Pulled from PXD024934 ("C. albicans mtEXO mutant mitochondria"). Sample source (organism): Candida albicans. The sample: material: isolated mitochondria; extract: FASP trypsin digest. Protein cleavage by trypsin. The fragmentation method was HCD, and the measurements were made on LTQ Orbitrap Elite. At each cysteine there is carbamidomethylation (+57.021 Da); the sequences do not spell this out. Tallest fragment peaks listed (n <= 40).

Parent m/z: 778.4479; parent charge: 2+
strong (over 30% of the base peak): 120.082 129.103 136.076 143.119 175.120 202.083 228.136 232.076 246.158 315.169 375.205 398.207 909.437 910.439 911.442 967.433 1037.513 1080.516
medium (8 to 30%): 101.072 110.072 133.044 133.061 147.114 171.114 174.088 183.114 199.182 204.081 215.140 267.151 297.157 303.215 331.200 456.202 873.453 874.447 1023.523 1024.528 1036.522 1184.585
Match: QLSINQIDLLDKR (prob. 0.60)
Observed mass: 1554.881 Da
Identified fragments: 175.120 [y1], 303.215 [y2], 101.072 [a1]